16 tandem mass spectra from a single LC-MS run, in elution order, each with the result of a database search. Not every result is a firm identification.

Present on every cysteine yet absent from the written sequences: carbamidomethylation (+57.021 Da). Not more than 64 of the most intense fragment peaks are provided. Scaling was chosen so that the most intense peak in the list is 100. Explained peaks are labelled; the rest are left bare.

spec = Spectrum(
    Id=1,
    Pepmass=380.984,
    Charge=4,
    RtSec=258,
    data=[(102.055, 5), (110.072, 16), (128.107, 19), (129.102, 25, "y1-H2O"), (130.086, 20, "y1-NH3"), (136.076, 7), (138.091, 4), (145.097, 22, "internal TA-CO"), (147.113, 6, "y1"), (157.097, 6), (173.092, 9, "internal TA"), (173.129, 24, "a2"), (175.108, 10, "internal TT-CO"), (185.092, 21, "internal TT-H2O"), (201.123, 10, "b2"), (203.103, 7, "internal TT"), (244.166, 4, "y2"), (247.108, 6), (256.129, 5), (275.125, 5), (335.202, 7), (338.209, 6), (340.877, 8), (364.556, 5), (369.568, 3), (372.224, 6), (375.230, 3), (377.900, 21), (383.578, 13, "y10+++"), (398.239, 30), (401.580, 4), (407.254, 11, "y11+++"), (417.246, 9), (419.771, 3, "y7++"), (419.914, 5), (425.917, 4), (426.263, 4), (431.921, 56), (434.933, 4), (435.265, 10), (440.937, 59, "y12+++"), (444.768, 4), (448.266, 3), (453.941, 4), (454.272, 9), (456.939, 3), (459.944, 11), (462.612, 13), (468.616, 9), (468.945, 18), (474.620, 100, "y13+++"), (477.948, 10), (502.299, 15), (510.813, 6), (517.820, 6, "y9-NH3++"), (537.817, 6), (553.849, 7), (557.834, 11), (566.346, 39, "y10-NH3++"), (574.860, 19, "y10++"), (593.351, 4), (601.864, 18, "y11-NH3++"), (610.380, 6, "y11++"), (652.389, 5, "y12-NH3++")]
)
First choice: VTTAPGRKPRGRPK - confident, 99%
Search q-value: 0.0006
Residues whose order the peaks leave open: P5-R7, K8-R12

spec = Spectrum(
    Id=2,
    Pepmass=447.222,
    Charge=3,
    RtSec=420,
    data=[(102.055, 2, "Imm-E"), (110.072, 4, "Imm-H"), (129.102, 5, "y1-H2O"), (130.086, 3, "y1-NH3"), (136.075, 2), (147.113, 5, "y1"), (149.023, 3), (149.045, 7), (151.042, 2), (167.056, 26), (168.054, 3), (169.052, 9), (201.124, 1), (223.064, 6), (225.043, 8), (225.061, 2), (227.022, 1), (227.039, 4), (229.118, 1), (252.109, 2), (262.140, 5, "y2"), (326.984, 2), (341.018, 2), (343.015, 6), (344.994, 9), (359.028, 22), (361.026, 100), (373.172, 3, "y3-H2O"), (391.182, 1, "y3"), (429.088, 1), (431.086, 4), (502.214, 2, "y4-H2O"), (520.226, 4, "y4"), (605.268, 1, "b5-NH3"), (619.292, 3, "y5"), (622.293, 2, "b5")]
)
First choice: LNHQEVVEEDK - probable, 90%
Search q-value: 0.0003
Protein's organism: Mus musculus
Residues whose order the peaks leave open: L1-E5

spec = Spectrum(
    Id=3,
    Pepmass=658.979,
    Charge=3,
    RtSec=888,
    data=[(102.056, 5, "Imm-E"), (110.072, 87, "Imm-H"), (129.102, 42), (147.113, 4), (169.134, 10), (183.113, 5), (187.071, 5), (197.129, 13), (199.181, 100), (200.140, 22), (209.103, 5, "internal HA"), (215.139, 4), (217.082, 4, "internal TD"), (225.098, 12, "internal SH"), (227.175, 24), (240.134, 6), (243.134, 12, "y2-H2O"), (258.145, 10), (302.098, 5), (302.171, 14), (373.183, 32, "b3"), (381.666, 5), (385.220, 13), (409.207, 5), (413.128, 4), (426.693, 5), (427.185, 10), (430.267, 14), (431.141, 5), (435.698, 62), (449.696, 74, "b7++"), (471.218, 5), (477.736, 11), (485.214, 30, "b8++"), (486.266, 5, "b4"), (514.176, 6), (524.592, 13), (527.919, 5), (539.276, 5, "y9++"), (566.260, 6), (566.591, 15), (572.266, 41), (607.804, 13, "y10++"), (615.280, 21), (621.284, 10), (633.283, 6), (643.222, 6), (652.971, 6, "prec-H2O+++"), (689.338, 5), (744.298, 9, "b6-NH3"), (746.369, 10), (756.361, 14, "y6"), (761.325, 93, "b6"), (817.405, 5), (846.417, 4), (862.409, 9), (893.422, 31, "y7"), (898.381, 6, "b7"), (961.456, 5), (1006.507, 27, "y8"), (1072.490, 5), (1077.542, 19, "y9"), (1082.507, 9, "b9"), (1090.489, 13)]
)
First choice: RTDLCDHALHRSHDEL - probable, 90%
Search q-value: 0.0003
Protein's organism: Mus musculus
Residues whose order the peaks leave open: R1-D3, C5-D6, R11-L16

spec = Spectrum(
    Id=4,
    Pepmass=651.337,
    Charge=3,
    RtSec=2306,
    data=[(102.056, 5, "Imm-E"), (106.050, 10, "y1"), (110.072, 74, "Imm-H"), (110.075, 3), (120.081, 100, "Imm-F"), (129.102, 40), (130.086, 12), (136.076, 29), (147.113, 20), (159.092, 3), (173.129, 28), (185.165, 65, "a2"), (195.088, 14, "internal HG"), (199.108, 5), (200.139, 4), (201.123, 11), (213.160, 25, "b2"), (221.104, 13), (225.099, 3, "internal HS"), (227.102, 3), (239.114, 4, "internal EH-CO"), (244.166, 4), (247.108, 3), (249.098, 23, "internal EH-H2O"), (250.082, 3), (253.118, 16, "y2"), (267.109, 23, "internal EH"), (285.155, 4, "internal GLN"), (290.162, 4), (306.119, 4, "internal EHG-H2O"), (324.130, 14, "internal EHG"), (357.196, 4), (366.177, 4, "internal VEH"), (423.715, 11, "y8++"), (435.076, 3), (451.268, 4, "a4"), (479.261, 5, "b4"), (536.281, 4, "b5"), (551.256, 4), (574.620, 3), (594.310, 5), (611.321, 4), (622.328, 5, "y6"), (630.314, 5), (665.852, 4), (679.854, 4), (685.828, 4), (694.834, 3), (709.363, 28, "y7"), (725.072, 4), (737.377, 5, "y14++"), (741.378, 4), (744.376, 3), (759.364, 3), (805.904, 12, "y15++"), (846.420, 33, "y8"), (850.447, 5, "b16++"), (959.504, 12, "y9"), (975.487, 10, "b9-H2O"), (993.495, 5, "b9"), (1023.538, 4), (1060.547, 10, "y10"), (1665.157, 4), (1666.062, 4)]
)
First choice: LVEHGLNETIHSRGGVFS - confident, 99%
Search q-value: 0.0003
Protein's organism: Mus musculus
Residues whose order the peaks leave open: L1-V2, L6-E8, R13-V16

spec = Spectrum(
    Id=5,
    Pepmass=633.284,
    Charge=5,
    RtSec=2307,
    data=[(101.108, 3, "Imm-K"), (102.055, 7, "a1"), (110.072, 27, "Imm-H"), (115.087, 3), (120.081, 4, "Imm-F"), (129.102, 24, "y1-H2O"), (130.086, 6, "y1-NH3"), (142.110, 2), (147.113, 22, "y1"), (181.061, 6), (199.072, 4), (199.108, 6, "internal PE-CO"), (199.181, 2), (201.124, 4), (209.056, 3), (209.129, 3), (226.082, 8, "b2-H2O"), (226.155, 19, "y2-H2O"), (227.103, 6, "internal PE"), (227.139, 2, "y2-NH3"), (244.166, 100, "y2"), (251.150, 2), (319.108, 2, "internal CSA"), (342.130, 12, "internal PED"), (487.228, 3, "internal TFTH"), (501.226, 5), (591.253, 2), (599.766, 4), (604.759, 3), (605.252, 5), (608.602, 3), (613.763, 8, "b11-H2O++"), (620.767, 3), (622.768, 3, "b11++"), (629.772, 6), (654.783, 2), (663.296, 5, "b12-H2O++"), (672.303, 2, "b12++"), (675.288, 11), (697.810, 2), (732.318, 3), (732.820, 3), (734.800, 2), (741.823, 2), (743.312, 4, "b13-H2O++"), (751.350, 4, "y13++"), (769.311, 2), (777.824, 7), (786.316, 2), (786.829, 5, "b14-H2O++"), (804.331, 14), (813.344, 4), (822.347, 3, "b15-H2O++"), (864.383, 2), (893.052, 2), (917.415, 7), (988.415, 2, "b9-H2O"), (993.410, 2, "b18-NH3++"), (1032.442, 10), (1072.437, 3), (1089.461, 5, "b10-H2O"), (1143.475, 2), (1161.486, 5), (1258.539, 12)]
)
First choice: ENGGDRETFTHVCSAPEDIECRAATDPK - possible, 60%

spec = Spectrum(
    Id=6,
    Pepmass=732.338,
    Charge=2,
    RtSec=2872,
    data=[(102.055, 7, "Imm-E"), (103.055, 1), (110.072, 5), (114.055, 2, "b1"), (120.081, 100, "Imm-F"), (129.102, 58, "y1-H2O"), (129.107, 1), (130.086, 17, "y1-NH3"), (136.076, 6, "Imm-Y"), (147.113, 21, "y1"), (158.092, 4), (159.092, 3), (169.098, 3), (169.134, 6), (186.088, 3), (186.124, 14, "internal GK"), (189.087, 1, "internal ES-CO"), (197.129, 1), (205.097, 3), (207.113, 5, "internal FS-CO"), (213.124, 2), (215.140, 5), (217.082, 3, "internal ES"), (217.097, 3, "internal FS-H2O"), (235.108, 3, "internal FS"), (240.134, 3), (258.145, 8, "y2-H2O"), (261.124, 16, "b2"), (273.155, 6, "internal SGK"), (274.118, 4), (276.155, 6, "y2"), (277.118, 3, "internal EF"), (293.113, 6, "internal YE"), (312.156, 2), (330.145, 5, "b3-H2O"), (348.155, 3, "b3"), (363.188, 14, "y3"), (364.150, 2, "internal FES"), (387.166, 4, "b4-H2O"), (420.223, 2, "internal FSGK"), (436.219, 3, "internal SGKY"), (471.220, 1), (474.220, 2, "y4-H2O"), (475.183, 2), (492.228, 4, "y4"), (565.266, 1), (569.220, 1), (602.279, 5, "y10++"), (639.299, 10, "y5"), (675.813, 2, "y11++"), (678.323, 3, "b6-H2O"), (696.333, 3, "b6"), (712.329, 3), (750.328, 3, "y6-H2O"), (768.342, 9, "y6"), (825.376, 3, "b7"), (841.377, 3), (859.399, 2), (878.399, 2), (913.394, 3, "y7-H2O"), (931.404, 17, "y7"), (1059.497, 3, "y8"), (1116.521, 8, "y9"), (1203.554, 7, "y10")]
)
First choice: [+42.0106]-AFSGKYEFESEK - confident, 99%
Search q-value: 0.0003
Protein's organism: Mus musculus
Residues whose order the peaks leave open: none

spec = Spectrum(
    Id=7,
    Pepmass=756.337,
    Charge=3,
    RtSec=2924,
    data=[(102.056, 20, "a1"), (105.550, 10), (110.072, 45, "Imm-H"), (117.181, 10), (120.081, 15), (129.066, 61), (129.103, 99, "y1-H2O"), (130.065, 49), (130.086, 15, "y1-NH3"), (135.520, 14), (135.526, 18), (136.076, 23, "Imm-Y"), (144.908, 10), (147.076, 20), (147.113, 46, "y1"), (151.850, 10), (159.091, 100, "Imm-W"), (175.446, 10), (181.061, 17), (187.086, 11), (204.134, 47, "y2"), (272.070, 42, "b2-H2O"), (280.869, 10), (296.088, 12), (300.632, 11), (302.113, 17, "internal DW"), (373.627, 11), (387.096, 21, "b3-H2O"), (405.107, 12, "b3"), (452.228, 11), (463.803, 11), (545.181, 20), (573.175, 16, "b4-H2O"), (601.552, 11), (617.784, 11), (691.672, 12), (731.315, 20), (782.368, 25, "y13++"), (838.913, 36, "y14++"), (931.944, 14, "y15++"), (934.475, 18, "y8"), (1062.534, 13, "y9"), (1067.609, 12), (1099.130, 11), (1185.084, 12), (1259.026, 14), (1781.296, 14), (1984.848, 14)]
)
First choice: ECDWLNSYHQTCRDVVGK - probable, 90%
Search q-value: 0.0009
Protein's organism: Mus musculus
Residues whose order the peaks leave open: E1-D3, N6-H9, T11-V16

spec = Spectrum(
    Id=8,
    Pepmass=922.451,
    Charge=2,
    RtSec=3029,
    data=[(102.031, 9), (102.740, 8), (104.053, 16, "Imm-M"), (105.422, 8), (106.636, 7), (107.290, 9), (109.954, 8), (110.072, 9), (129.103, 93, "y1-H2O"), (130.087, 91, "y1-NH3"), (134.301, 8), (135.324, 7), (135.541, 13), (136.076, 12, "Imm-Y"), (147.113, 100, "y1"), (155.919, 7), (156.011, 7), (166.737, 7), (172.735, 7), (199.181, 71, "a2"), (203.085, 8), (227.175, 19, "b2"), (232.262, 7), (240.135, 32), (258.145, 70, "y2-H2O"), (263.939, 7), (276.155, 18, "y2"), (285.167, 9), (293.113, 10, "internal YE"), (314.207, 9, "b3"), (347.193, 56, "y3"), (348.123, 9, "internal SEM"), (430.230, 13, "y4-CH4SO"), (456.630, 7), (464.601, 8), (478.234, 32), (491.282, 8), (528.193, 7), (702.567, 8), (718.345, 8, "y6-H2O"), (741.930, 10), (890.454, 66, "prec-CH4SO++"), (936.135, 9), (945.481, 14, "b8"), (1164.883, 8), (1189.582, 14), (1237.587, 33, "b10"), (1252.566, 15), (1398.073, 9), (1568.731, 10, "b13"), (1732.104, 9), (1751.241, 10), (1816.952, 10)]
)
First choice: ILSEMRSQYEIM[+15.9949]AEK - confident, 98%
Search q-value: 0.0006
Protein's organism: Mus musculus
Residues whose order the peaks leave open: E4-Q8, Y9-E10, I11-M12

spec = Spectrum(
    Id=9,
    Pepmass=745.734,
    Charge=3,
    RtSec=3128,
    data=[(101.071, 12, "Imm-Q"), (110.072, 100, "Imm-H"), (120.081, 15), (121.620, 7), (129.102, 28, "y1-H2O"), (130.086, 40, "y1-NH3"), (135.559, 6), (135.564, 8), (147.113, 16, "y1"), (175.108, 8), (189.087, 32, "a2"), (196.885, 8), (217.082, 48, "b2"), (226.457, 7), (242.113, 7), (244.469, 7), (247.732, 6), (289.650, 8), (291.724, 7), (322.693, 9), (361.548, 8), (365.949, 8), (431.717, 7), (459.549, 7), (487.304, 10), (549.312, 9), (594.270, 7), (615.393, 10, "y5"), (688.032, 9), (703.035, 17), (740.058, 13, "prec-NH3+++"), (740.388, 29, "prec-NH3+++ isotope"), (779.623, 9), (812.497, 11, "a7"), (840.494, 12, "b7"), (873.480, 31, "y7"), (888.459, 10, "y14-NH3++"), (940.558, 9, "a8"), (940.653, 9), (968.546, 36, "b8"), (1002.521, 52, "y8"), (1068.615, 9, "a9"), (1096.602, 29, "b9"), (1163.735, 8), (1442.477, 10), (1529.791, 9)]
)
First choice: SELLRQLQQHEEELRAQK - probable, 90%
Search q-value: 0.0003
Protein's organism: Mus musculus
Residues whose order the peaks leave open: S1-E2, L3-L7, L14-Q17

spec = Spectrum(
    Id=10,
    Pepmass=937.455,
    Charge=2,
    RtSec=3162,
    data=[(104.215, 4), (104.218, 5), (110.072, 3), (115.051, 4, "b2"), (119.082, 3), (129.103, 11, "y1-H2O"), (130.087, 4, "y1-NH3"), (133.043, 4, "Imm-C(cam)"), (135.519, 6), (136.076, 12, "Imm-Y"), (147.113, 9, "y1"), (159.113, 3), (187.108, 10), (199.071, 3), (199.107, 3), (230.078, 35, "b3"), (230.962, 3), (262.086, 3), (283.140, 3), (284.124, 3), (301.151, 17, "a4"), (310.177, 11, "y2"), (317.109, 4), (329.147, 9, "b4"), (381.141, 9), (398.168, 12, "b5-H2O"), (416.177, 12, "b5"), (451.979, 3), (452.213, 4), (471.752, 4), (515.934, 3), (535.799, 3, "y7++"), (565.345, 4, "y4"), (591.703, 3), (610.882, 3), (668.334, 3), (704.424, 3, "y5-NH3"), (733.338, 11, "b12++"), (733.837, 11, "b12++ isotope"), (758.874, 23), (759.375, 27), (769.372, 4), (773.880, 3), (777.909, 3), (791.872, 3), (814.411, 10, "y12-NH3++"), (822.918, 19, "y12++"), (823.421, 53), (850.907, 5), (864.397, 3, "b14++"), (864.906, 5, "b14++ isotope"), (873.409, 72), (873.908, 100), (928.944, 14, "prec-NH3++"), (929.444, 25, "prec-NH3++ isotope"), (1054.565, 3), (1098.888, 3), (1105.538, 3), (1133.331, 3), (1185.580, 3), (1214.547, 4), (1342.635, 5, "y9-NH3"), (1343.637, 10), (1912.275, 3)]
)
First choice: GGDVSVCEWYRRVYK - confident, 99%
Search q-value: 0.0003
Protein's organism: Mus musculus
Residues whose order the peaks leave open: V6-E8, W9-R11

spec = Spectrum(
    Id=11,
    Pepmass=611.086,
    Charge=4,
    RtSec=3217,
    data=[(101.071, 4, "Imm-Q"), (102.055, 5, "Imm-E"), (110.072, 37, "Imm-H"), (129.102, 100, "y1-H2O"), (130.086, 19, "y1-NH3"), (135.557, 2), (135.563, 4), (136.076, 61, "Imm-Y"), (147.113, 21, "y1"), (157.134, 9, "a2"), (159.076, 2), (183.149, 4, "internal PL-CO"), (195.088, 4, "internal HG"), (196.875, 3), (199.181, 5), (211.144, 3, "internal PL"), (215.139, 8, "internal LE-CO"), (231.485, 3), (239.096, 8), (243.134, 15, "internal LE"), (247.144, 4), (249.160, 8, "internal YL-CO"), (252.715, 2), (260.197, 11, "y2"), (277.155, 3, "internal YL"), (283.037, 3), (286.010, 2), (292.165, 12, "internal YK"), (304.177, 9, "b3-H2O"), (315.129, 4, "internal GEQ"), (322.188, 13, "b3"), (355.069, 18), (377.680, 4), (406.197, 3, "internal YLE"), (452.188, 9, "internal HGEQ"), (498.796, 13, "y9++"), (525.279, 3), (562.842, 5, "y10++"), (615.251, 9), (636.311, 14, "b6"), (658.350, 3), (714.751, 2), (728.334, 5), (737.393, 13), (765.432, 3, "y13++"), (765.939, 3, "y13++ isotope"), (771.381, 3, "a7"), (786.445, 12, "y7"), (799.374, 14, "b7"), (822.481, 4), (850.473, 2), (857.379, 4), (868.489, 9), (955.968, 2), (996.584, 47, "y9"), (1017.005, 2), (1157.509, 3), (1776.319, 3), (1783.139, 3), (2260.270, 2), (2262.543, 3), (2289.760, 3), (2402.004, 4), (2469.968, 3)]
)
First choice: ALHGEQYLELYKPLPRSGELK - probable, 90%
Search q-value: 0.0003
Protein's organism: Mus musculus
Residues whose order the peaks leave open: A1-H3, G4-Q6, E9-Y11, P13-L14, P15-E19

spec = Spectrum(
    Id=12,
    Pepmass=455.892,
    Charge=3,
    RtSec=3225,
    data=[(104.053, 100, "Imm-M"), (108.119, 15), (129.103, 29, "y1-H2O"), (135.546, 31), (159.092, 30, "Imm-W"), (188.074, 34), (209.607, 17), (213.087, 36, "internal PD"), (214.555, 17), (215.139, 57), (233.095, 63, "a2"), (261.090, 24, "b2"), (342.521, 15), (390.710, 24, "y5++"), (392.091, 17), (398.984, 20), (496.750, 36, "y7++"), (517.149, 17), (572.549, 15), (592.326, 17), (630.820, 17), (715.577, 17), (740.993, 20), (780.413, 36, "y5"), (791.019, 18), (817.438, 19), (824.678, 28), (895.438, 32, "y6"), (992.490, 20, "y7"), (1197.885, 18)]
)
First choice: MELPDYRQWK - probable, 90%
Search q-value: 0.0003
Protein's organism: Mus musculus
Residues whose order the peaks leave open: M1-E2, Y6-K10

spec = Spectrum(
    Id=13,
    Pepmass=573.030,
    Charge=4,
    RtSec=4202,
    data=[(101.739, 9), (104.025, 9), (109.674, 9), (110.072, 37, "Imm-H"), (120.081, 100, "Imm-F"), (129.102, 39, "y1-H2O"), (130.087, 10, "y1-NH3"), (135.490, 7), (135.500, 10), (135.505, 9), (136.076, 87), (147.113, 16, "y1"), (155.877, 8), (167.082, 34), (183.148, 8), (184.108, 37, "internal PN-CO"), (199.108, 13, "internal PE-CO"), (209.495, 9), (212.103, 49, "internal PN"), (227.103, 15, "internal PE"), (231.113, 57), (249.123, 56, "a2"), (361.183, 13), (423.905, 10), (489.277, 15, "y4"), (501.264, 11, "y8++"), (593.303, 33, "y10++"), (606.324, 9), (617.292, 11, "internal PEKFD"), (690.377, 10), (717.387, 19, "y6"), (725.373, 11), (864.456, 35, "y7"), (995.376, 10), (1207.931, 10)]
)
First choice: EFPNPEKFDPSHFLDERGK - probable, 90%
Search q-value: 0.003
Protein's organism: Mus musculus
Residues whose order the peaks leave open: E1-D9, P10-S11, L14-D15, E16-G18

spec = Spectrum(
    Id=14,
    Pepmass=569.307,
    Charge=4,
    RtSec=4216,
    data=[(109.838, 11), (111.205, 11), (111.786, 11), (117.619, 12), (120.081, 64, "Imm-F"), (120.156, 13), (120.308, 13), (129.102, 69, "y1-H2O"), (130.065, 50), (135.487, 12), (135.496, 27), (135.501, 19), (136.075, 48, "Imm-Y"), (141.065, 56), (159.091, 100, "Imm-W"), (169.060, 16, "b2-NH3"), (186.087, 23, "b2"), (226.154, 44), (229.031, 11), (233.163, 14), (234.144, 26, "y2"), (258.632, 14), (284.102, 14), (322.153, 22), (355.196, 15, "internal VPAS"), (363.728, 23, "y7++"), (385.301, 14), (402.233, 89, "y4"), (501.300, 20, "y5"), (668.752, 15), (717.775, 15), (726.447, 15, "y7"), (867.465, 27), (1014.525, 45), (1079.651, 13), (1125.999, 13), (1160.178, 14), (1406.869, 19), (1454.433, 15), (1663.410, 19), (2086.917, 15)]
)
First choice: ANWYFLLARSNPDPKVPASK - probable, 90%
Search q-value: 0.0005
Protein's organism: Mus musculus
Residues whose order the peaks leave open: A1-N2, W3-D13, P14-K15, P17-A18, S19-K20

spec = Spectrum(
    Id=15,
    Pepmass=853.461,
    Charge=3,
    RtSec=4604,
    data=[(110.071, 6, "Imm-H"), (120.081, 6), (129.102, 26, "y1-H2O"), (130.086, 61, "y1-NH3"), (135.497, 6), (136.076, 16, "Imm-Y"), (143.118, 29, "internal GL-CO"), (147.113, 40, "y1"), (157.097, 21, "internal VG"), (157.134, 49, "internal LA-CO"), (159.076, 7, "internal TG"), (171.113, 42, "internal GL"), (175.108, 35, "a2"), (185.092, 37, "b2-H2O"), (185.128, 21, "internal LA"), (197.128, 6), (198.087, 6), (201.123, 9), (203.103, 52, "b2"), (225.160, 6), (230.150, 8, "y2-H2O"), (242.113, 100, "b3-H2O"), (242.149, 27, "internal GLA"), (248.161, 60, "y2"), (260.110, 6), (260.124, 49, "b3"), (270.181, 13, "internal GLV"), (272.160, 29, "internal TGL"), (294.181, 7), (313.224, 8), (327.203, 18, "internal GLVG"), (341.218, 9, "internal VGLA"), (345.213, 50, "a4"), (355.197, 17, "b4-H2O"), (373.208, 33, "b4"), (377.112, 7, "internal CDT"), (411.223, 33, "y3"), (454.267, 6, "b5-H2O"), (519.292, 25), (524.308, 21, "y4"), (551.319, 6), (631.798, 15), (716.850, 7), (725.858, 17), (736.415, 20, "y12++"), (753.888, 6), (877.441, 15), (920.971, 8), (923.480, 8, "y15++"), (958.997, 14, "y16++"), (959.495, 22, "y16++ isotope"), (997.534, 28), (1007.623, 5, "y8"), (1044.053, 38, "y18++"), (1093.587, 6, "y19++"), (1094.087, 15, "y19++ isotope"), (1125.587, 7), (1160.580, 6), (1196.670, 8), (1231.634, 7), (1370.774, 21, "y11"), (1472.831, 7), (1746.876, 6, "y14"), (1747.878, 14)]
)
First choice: TTGLVGLAVCDTPHERLTILYTK - confident, 99%
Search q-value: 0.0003
Protein's organism: Mus musculus
Residues whose order the peaks leave open: G6-L7, C10-D11, P13-E15, R16-I19

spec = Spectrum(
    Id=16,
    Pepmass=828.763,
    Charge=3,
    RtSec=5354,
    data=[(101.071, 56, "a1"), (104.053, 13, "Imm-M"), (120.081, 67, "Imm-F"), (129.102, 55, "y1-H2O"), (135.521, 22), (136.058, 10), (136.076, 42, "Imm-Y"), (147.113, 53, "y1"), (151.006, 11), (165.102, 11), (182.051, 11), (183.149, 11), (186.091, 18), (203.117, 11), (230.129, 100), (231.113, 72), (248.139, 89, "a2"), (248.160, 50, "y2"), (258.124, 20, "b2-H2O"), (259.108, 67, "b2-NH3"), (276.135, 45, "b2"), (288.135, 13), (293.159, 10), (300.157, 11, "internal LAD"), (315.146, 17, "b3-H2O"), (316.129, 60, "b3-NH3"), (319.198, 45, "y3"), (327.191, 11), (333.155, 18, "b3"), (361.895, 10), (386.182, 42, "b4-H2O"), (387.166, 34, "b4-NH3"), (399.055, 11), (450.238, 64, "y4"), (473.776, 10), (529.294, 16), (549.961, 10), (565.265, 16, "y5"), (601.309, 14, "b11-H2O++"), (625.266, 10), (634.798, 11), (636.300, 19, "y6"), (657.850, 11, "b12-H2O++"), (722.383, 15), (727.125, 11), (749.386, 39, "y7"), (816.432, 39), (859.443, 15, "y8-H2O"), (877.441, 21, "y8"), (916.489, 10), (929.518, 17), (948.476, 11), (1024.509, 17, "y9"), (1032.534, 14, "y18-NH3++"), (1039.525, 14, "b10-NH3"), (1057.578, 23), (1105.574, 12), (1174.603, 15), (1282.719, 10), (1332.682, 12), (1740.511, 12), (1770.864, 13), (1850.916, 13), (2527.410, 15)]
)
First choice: QFGAPLARSQYLQFQLADMATK - confident, 99%
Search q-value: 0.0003
Protein's organism: Mus musculus
Residues whose order the peaks leave open: Q1-F2, A4-Q13

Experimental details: Species of origin: Mus musculus. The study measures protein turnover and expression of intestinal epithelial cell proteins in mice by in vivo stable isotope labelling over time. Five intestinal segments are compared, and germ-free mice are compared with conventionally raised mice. The protein sample was treated with trypsin for digestion. Fragmentation: HCD.